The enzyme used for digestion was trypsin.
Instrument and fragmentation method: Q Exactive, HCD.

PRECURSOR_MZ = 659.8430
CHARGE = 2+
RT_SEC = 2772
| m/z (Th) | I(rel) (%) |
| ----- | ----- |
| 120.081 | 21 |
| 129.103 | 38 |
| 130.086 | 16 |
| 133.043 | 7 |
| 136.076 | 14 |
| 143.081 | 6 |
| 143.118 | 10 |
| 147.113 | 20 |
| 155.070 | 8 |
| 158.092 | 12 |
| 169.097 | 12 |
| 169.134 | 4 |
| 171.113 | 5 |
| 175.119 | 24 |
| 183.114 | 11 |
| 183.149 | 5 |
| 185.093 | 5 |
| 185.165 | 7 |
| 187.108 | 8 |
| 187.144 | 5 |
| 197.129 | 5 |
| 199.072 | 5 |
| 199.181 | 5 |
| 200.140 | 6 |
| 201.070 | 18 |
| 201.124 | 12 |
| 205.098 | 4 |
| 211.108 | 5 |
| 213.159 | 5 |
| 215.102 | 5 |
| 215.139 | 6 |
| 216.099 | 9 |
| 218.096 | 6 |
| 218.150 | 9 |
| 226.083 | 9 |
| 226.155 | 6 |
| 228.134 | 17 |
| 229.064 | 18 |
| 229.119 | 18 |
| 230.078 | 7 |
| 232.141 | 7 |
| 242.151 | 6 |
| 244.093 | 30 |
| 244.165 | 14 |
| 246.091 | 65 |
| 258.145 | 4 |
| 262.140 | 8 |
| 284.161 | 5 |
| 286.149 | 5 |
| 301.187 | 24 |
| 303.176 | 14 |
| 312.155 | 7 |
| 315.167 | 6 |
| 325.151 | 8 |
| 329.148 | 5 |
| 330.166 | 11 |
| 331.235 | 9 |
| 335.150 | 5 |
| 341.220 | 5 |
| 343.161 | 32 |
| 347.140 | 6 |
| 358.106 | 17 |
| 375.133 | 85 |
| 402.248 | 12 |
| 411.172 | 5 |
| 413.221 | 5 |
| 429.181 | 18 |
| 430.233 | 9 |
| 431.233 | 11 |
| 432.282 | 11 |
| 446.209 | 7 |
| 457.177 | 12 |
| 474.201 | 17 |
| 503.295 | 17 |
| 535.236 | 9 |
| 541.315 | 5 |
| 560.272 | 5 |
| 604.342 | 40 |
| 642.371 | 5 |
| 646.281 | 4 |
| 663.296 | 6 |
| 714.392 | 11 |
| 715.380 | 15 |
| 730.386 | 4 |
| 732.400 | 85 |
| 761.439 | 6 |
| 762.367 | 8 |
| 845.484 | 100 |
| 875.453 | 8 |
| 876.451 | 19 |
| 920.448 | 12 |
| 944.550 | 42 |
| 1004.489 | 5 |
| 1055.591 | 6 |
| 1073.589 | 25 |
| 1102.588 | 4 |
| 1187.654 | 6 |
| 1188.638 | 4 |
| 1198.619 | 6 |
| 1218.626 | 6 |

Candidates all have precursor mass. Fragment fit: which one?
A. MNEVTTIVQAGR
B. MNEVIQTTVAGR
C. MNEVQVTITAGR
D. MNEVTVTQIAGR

B, sequence MNEVIQTTVAGR. How many b and y ions match? 11 for A, 14 for B, 10 for C and 10 for D.

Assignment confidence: 0.99
Annotation: 845.484 -> y8; 375.133 -> b3; 732.400 -> y7; 246.091 -> b2; 944.550 -> y9; 604.342 -> y6; 343.161 -> internal NEV; 244.093 -> internal NE; 1073.589 -> y10; 175.119 -> y1; 229.119 -> internal EV; 229.064 -> b2-NH3; 358.106 -> b3-NH3; 228.134 -> internal VAG; 503.295 -> y5; 474.201 -> b4; 715.380 -> y7-NH3; 303.176 -> y3; 402.248 -> y4; 158.092 -> y1-NH3; 457.177 -> b4-NH3; 201.124 -> internal TV; 183.114 -> internal TV-H2O; 714.392 -> y7-H2O; 143.118 -> internal VA-CO; 226.083 -> internal NE-H2O; 430.233 -> internal QTTV; 216.099 -> internal NE-CO; 325.151 -> internal NEV-H2O; 232.141 -> y2; 446.209 -> a4; 185.165 -> internal VI-CO; 1187.654 -> y11; 218.096 -> a2; 242.151 -> internal IQ; 347.140 -> a3; 1055.591 -> y10-H2O; 211.108 -> internal EV-H2O; 286.149 -> y3-NH3; 341.220 -> internal VIQ; 171.113 -> internal VA; 213.159 -> internal VI